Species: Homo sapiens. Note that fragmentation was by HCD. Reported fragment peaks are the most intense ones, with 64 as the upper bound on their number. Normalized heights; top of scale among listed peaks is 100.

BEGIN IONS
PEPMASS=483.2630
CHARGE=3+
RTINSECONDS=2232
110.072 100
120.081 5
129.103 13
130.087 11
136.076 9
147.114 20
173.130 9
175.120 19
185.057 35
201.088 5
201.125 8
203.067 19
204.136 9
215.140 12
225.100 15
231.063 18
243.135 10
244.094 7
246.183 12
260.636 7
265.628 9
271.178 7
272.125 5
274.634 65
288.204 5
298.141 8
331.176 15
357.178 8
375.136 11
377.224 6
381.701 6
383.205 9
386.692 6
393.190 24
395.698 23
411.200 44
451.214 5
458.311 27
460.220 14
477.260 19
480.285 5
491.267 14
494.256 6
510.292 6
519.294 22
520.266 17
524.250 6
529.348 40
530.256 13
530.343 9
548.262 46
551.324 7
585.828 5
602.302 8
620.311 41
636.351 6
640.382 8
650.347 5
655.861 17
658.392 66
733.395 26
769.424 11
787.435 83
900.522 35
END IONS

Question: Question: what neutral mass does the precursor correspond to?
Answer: Neutral mass = 3 × (m/z − 1.00728) = 1446.767 Da.

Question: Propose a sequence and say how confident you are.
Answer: HSSVHLEEAGILR 0.99

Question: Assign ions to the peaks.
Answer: imm H = 110.072; y7 = 787.435; y6 = 658.392; b5++ = 274.634; b5 = 548.262; b4 = 411.200; y5 = 529.348; y8 = 900.522; y4 = 458.311; b4-H2O = 393.190; b7++ = 395.698; y9++ = 519.294; y1 = 175.120; p-H2O+++ = 477.260; a5 = 520.266; y12++ = 655.861; b6++ = 331.176; b2 = 225.100; b8++ = 460.220; b5-H2O = 530.256; int(LE-CO) = 215.140; y7-H2O = 769.424; int(LE) = 243.135; a4 = 383.205; b5-H2O++ = 265.628; y6-H2O = 640.382; y2-NH3 = 271.178; b10++ = 524.250; y9-H2O++ = 510.292; b7-H2O++ = 386.692; y2 = 288.204; int(EA) = 201.088; b8-H2O++ = 451.214